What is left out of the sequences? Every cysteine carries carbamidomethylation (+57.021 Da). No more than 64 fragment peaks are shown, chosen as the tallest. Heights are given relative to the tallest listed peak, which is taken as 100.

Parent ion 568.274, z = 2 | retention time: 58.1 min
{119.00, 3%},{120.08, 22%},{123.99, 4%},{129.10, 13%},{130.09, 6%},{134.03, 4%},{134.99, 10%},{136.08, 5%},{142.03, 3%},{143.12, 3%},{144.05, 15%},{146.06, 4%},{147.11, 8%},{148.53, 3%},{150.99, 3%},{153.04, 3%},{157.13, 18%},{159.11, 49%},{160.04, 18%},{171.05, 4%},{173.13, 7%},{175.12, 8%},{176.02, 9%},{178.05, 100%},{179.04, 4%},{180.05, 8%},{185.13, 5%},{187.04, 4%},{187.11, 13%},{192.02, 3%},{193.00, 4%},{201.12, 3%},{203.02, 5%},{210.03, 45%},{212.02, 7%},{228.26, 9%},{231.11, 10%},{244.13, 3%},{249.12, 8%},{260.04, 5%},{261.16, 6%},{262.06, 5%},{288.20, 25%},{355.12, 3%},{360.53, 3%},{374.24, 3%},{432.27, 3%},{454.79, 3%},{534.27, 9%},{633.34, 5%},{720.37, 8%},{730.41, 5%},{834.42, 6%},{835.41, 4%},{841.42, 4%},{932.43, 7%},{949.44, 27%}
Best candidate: SVDNSVMDLR
ID confidence: 99%
PTMs: none
Molecular formula: C45H78N14O18S
Backbone bonds with an ion: 7 of 9
Marked peaks: 159.11 is a2; 175.12 is y1; 187.11 is b2; 288.20 is y2; 534.27 is y4; 633.34 is y5; 720.37 is y6; 834.42 is y7; 932.43 is y8-NH3; 949.44 is y8

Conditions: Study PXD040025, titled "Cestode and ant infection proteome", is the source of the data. Sample species: Temnothorax nylanderi. The protease here was trypsin. Setup: Q Exactive HF, HCD.